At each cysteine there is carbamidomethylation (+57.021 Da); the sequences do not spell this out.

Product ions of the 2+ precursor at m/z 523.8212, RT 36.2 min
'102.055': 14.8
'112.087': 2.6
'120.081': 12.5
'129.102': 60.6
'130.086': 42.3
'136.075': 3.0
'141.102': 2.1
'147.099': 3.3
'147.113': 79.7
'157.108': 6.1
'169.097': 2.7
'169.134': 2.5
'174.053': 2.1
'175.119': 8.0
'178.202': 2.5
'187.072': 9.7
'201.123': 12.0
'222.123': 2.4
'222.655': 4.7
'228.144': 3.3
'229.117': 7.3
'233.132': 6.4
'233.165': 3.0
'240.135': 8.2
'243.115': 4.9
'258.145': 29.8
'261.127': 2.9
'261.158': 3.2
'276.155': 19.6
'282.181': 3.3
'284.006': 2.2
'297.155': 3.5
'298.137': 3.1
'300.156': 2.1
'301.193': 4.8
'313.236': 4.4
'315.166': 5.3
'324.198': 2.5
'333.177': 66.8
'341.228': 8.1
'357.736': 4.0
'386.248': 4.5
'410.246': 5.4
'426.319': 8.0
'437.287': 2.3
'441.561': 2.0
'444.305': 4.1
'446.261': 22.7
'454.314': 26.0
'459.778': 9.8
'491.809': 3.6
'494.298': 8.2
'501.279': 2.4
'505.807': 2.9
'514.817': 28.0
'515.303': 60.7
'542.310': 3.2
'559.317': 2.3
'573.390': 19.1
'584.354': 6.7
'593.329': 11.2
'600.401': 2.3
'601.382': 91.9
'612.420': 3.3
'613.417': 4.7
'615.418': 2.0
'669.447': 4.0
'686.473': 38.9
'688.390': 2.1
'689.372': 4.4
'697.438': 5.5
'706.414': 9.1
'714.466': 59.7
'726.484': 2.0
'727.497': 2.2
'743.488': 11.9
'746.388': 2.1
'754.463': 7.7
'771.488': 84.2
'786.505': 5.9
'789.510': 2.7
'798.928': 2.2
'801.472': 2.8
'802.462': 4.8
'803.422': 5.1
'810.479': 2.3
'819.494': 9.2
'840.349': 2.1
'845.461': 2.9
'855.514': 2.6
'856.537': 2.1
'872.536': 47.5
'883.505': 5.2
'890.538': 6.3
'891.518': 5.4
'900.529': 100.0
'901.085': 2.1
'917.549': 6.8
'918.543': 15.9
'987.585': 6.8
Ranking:
* RAILFLGEK, firm
Elemental formula: C49H83N13O12 | Precursor error: -0.5 ppm | Intensity explained: 81% | Measured neutral mass: 1045.628 Da | Residues whose order the peaks leave open: none
Annotation: 147.113 (y1) | 276.155 (y2) | 333.177 (y3) | 446.261 (y4) | 593.329 (y5) | 706.414 (y6) | 819.494 (y7) | 890.538 (y8) | 228.144 (b2) | 341.228 (b3) | 454.314 (b4) | 601.382 (b5) | 301.193 (b5++) | 714.466 (b6) | 357.736 (b6++) | 771.488 (b7) | 386.248 (b7++) | 900.529 (b8) | 129.102 (y1-H2O) | 130.086 (y1-NH3) | 258.145 (y2-H2O) | 315.166 (y3-H2O) | 437.287 (b4-NH3) | 584.354 (b5-NH3) | 697.438 (b6-NH3) | 754.463 (b7-NH3) | 883.505 (b8-NH3) | 313.236 (a3) | 426.319 (a4) | 573.390 (a5) | 686.473 (a6) | 743.488 (a7) | 872.536 (a8) | 514.817 (precursor-H2O++) | 515.303 (precursor-NH3++) | 187.072 (internal-GE) | 233.165 (internal-LF-CO) | 261.158 (internal-LF) | 300.156 (internal-LGE) | 102.055 (imm E) | 112.087 (imm R-NH3) | 120.081 (imm F)

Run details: Conditions of this sample: run type: standard. These are HCD spectra. These are synthetic peptides, not a digest.